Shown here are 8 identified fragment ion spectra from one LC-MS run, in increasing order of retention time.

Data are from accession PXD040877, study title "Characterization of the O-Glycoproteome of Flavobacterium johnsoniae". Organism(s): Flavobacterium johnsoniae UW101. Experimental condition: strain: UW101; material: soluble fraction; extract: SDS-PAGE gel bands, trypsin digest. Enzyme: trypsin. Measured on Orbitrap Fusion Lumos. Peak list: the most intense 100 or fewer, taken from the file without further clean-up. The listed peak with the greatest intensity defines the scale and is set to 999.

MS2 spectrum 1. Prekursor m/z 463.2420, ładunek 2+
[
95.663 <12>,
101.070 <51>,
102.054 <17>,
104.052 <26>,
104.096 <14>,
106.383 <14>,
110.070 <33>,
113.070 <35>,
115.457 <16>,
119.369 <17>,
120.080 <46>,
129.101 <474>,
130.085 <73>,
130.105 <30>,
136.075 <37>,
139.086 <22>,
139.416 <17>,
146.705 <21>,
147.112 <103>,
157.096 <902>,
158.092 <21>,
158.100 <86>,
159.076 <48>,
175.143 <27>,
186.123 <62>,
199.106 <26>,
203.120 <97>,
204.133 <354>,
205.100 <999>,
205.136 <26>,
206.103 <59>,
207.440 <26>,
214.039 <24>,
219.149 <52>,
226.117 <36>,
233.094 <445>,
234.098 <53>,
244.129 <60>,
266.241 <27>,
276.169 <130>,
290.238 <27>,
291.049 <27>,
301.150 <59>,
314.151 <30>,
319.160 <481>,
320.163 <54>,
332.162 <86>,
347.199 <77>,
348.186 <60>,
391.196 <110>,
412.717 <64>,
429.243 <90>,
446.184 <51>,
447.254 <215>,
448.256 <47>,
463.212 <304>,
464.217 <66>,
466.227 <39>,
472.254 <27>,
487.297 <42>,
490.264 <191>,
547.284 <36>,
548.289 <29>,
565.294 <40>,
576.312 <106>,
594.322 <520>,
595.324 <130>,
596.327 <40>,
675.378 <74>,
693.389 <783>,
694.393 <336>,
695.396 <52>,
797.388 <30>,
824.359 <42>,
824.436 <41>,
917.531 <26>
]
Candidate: TMVFKDGK (0.99)
Annotated peaks:
immonium M: 104.052
immonium F: 120.080
y1-H2O: 129.101
y1-NH3: 130.085
y1-H2O iso1: 130.105
y1: 147.112
y2-H2O: 186.123
y2: 204.133
a2: 205.100
y2 iso1: 205.136
a2 iso1: 206.103
b2: 233.094
b2 iso1: 234.098
int KD: 244.129
int FK: 276.169
y3-H2O: 301.150
b3-H2O: 314.151
y3: 319.160
y3 iso1: 320.163
b3: 332.162
y6^2+: 347.199
int FKD: 391.196
y7^2+: 412.717
y4-H2O: 429.243
y4: 447.254
y4 iso1: 448.256
int VFKD: 490.264
y5-H2O: 576.312
y5: 594.322
y5 iso1: 595.324
y5 iso2: 596.327
y6-H2O: 675.378
y6: 693.389
y6 iso1: 694.393
y6 iso2: 695.396
y7: 824.436

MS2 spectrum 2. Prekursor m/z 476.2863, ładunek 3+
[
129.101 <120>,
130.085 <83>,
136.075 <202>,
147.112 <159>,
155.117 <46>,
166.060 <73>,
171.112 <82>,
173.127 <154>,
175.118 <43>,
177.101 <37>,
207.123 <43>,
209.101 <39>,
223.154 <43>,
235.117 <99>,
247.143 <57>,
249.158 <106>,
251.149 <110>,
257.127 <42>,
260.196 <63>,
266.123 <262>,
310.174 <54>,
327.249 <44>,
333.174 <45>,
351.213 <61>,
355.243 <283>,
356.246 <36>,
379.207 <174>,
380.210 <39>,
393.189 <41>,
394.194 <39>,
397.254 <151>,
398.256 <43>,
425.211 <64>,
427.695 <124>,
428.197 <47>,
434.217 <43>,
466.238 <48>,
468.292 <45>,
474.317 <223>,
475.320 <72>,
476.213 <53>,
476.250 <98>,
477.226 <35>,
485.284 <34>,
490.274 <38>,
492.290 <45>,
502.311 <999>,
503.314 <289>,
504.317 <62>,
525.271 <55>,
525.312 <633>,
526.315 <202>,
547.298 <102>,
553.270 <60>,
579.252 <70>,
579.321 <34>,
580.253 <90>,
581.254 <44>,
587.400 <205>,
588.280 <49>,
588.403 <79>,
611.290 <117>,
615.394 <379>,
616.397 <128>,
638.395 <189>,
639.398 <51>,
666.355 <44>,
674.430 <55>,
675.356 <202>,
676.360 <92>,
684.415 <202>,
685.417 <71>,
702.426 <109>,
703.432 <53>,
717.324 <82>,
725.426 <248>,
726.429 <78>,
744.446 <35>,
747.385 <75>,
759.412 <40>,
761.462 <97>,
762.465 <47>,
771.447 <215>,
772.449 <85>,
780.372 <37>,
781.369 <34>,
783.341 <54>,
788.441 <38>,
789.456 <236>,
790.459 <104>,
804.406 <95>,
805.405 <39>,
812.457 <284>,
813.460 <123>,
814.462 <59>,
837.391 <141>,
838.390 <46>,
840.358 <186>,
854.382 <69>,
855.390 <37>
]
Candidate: RVVFLSSIGAHLK (0.99)
Annotated peaks:
y1-H2O: 129.101
y1-NH3: 130.085
y1: 147.112
int IG: 171.112
int AH: 209.101
int HL-CO: 223.154
int VF: 247.143
int HL: 251.149
y2: 260.196
int GAH: 266.123
a3: 327.249
b3: 355.243
b3 iso1: 356.246
int IGAH: 379.207
int IGAH iso1: 380.210
y3: 397.254
y3 iso1: 398.256
y4: 468.292
a4: 474.317
a4 iso1: 475.320
b4-NH3: 485.284
b4: 502.311
b4 iso1: 503.314
b4 iso2: 504.317
y5: 525.312
y5 iso1: 526.315
a5: 587.400
a5 iso1: 588.403
b5: 615.394
b5 iso1: 616.397
y6: 638.395
y6 iso1: 639.398
a6: 674.430
b6-H2O: 684.415
b6-H2O iso1: 685.417
b6: 702.426
b6 iso1: 703.432
y7: 725.426
y7 iso1: 726.429
a7: 761.462
a7 iso1: 762.465
b7-H2O: 771.447
b7-H2O iso1: 772.449
b7: 789.456
b7 iso1: 790.459
y8: 812.457
y8 iso1: 813.460
y8 iso2: 814.462

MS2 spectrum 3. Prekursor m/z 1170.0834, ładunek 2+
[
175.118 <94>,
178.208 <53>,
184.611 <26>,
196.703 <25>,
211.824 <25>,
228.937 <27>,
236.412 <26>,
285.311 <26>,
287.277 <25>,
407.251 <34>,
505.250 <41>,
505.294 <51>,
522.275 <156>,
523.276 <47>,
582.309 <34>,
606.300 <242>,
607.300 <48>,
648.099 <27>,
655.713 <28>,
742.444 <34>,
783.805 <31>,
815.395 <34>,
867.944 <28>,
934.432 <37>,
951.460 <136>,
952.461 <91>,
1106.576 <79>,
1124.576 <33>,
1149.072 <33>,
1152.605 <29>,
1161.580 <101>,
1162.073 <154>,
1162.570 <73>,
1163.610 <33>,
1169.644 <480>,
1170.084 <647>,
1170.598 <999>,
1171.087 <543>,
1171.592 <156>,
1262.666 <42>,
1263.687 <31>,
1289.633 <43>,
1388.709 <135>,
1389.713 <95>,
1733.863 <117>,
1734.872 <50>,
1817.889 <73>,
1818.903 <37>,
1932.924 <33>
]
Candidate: RLHDVSQDVIVNIEDC[Carbamidomethyl]GTLR (0.90)
Annotated peaks:
y1: 175.118
b3: 407.251
b4-NH3: 505.250
b4: 522.275
b4 iso1: 523.276
b10^2+: 582.309
y5: 606.300
y5 iso1: 607.300
b8-NH3: 934.432
b8: 951.460
b8 iso1: 952.461
p-NH3^2+: 1161.580
p-NH3^2+ iso1: 1162.073
p-NH3^2+ iso2: 1162.570
b10: 1163.610
p^2+: 1170.084
b11: 1262.666
y11: 1289.633
y12: 1388.709
y12 iso1: 1389.713
b15: 1733.863
b15 iso1: 1734.872
y16: 1817.889
y16 iso1: 1818.903
y17: 1932.924

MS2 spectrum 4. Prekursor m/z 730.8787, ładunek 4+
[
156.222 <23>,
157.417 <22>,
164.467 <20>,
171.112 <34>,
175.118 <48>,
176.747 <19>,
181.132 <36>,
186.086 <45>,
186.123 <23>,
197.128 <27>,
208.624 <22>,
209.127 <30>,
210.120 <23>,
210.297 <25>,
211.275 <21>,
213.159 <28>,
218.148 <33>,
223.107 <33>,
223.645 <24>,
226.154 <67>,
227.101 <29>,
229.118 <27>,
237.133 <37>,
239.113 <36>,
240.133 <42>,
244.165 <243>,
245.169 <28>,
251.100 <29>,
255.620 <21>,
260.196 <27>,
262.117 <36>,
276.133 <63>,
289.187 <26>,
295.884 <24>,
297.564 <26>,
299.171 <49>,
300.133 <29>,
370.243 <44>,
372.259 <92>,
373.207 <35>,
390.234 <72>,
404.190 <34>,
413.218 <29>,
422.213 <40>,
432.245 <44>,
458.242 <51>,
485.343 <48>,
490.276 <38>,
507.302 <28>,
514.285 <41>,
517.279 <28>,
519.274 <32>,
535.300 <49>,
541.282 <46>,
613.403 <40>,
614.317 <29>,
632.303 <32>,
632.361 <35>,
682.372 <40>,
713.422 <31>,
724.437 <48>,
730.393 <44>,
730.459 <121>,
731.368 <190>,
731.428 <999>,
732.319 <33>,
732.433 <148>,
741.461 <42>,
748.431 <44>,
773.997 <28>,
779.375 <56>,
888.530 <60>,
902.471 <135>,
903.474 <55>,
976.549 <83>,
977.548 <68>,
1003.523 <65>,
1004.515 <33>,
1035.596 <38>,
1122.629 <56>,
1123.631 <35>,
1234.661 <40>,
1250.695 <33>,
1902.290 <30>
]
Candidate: IGQVHFNFNGDAEKLQSFFQQIKPK (0.99)
Annotated peaks:
b2: 171.112
y2-H2O: 226.154
y2: 244.165
y2 iso1: 245.169
b3: 299.171
int KLQ: 370.243
y3: 372.259
int FQQ: 404.190
int GQVH: 422.213
y4: 485.343
a5: 507.302
int FQQI: 517.279
b5: 535.300
y5: 613.403
b6: 682.372
y6-NH3: 724.437
y6: 741.461
b14^2+: 779.375
y7: 888.530
y8: 1035.596
y9: 1122.629
y9 iso1: 1123.631
y10: 1250.695

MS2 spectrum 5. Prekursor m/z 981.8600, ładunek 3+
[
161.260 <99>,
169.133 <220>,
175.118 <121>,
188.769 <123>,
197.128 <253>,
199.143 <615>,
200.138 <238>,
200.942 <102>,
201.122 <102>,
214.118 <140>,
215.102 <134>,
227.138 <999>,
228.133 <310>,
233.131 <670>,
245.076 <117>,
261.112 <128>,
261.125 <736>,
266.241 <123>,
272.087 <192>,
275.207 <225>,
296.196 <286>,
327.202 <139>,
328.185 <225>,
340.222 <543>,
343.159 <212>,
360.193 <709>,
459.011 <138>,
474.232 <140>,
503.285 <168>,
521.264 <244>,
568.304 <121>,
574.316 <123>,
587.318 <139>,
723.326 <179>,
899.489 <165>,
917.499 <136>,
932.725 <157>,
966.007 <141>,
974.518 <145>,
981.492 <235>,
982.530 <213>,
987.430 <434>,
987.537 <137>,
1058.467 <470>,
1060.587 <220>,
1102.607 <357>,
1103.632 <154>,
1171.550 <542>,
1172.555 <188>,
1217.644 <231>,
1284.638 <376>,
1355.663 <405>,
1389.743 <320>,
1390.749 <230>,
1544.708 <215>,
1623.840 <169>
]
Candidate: M[Oxidation]LVNIDVLVTGLNNTLDKNTQENLKK (0.90)
Annotated peaks:
b2-CH4SO: 197.128
a2: 233.131
b2: 261.125
y2: 275.207
b3-CH4SO: 296.196
int LVN: 327.202
int IDV: 328.185
int NID: 343.159
b3: 360.193
b4: 474.232
b5: 587.318
y17^2+: 966.007
y8: 974.518
y9: 1102.607
y10: 1217.644
y25-H2O^2+: 1389.743

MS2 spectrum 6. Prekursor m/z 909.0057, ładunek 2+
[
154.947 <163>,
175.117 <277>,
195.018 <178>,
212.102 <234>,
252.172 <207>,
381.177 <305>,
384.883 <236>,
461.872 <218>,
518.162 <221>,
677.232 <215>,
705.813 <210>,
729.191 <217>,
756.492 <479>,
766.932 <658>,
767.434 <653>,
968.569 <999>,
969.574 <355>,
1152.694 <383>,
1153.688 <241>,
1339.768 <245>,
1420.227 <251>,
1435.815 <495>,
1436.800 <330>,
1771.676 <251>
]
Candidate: GINPPGEALPDIEILIR (0.90)
Annotated peaks:
y1: 175.117
int NP: 212.102
int PPGE: 381.177
y6: 756.492
y14^2+: 766.932
y14^2+ iso1: 767.434
y8: 968.569
y8 iso1: 969.574
y10: 1152.694
y10 iso1: 1153.688
y13: 1435.815

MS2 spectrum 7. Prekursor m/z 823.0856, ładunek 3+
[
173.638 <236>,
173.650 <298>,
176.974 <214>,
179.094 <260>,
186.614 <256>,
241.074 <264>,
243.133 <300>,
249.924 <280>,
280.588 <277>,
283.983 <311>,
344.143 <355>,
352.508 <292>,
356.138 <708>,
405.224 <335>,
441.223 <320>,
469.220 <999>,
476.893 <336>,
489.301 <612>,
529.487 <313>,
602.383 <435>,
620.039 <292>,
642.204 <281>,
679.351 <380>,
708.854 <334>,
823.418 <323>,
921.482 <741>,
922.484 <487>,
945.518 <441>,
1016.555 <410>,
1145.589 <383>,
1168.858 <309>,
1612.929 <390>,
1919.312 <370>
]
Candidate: AM[Oxidation]HIPIIELAGC[Carbamidomethyl]EADDLIGTIAK (0.90)
Annotated peaks:
int IE: 243.133
int DDL: 344.143
b3: 356.138
b4-CH4SO: 405.224
a4: 441.223
b4: 469.220
y5: 489.301
y6: 602.383
b6: 679.351
b8: 921.482
b8 iso1: 922.484
y9: 945.518
y10: 1016.555
y11: 1145.589

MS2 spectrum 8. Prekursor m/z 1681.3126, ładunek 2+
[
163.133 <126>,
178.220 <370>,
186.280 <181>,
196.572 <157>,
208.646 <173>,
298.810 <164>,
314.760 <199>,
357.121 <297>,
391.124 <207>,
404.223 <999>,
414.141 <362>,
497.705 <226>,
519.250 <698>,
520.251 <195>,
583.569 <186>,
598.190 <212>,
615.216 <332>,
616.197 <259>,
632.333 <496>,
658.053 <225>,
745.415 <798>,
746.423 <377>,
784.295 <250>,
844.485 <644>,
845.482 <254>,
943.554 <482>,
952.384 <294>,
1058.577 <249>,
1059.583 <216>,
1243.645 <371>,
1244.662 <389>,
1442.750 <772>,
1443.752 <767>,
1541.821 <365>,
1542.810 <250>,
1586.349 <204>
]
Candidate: QNMGSDPASVAFDTLQSAVAQNADVVIIDTAGR (0.90)
Annotated peaks:
b3-NH3: 357.121
int MGSD: 391.124
y4: 404.223
b4-NH3: 414.141
y5: 519.250
y5 iso1: 520.251
b6-H2O: 615.216
b6-NH3: 616.197
y6: 632.333
y7: 745.415
y7 iso1: 746.423
b8-NH3: 784.295
y8: 844.485
y8 iso1: 845.482
y9: 943.554
y10: 1058.577
y10 iso1: 1059.583
y14: 1442.750
y14 iso1: 1443.752
y15: 1541.821